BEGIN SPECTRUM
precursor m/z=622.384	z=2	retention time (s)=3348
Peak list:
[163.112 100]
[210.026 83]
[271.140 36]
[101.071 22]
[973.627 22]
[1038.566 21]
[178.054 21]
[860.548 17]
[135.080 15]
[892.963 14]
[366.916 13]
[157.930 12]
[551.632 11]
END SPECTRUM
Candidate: AAQLLVSLITSK (uncertain, 60%)
Precursor neutral mass: 1242.753 Da
Peak annotations: 271.140 b3, 101.071 imm. Q, 973.627 y9, 860.548 y8

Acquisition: Digestion: trypsin. The mass spectrometer used was Q Exactive, with HCD as the fragmentation method.